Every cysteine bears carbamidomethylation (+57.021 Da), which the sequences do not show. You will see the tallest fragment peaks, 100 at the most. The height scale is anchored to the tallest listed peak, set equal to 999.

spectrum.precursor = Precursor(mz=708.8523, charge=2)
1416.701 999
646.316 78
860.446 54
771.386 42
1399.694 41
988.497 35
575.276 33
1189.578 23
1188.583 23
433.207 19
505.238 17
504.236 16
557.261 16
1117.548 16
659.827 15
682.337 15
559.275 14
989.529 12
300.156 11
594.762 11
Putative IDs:
#1 VEAEQK(+86.04)AAAEER - 0.90
Molecular formula: C58H97N17O24
Error: +0.6 ppm
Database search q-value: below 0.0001
Source protein: Caldesmon 1 (Cald1, E9QA15)
Residues: 295-306
Precursor neutral mass: 1415.690 Da
Order not shown by the fragments: V1-E2, E10-R12
Fragment annotation:
b3: 300.16
y3: 433.21
y4: 504.24
b5: 557.26
y9^2: 559.28
y5: 575.28
y6: 646.32
b6: 771.39
y7: 860.45
y8: 988.50
y9: 1117.55
y10: 1188.58
y10 M+1: 1189.58
precursor: 1416.70

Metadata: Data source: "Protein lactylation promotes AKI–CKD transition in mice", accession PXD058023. Material from Mus musculus was analysed. Sample details: material: kidney. The digesting enzyme was trypsin. Data acquired on timsTOF Pro. Fragments with a clear isotope pattern were recalculated as singly charged ions.